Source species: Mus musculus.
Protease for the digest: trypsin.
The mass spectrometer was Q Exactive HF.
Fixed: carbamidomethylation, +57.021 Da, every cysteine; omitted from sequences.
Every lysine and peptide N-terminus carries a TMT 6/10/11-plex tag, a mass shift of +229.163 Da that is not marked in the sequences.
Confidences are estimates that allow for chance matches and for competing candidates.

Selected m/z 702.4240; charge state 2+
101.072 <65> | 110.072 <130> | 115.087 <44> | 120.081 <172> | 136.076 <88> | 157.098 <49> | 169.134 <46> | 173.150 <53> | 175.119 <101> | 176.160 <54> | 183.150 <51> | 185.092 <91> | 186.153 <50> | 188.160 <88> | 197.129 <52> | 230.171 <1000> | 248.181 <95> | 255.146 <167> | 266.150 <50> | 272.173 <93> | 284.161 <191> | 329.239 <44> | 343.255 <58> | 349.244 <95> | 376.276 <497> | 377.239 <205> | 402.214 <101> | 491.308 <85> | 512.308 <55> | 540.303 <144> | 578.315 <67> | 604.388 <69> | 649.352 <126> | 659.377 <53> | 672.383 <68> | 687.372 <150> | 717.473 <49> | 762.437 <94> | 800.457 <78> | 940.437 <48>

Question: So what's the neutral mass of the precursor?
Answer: Computed: 1402.833 Da. Method: (m/z − 1.00728) × 2.

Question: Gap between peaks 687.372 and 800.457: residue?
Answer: They sit 113.085 apart, and that matches leucine or isoleucine (L/I) (residue mass 113.084).

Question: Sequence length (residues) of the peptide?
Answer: A total of 7 residues.

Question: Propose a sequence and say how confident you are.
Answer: FYFLLDK (99%)

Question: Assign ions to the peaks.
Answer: [(120.08, "immonium F"), (136.08, "immonium Y"), (230.17, "tag ion"), (349.24, "a1"), (376.28, "y1"), (377.24, "b1"), (491.31, "y2"), (512.31, "a2"), (540.30, "b2"), (604.39, "y3"), (659.38, "a3"), (687.37, "b3"), (717.47, "y4"), (800.46, "b4")]

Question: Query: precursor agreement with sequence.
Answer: +4.9 ppm, based on a calculated m/z of 702.4206.

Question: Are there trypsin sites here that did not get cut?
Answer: Zero.

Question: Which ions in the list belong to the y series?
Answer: y1, y2, y3 and y4.